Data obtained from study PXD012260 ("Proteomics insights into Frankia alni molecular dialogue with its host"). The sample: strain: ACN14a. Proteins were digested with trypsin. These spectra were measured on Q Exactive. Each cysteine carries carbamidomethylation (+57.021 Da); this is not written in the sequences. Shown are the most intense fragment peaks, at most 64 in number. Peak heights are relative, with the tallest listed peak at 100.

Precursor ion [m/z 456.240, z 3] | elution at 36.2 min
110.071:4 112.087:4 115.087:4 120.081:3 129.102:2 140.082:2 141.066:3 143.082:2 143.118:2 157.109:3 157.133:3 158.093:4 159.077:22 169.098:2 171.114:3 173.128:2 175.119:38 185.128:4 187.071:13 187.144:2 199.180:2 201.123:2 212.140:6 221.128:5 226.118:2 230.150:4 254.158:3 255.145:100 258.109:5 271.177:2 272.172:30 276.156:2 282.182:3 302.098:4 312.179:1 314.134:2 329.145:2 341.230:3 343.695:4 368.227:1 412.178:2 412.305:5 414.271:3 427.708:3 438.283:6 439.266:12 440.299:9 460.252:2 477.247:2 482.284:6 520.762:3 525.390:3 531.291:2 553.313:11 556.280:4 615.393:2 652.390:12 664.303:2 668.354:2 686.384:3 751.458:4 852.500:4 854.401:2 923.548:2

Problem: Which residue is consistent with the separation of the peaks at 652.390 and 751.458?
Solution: A difference of 99.068 is observed; it matches valine (V), residue mass 99.068.

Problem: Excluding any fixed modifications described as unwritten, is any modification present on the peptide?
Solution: No, none to report.

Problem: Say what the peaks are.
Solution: {"175.119": "y1", "312.179": "y2", "482.284": "y4", "652.390": "y6", "751.458": "y7", "852.500": "y8", "923.548": "y9", "187.071": "b2", "302.098": "b3", "157.109": "y1-H2O", "158.093": "y1-NH3", "159.077": "a2", "258.109": "ADA internal", "329.145": "ADAA internal", "110.071": "H immonium", "112.087": "R-NH3 immonium"}

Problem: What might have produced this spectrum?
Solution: DADAAATVVAGIHR - 99%

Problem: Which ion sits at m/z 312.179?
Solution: Peak m/z 312.179 -> y2: the last 2 residues (HR), charge 1+.

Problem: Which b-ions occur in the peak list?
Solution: b2 and b3.

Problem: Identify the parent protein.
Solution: Short-chain dehydrogenase/reductase (FRAAL6450, Q0RBV7), residues 41 to 54.

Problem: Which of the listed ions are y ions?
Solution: y1, y2, y4, y6, y7, y8 and y9.